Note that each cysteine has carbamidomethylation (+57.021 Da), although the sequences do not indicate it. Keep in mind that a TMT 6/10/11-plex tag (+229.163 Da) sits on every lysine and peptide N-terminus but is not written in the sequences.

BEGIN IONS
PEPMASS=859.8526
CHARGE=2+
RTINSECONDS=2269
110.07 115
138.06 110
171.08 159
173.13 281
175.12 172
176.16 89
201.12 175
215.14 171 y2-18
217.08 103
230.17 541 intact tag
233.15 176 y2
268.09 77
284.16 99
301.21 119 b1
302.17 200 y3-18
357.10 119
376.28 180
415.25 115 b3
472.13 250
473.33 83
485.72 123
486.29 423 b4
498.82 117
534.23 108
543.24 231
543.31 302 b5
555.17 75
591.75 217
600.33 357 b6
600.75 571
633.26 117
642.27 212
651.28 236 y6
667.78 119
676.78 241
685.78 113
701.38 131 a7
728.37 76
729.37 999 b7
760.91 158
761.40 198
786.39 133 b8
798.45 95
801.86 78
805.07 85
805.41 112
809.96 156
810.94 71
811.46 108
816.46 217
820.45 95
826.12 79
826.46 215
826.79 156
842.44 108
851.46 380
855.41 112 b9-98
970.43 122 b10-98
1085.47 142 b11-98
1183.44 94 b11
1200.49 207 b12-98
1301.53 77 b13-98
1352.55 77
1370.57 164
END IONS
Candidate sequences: {"AGGAGGEGS(ph)DDDTSLT": "almost certain, 99%"}
Monoisotopic mass: 1717.6883 Da | Share of listed intensity explained: 40% | Protein: START domain-containing protein 10 (Stard10, Q9JMD3) | Location: 276-291 | Residues whose order the peaks leave open: S9-D10, D12-S14, L15-T16

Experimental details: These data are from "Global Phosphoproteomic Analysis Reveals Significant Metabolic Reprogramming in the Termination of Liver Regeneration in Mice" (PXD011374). Source species: Mus musculus. Peptides were generated by digestion with trypsin. Spectra from Q Exactive Plus, fragmentation method HCD.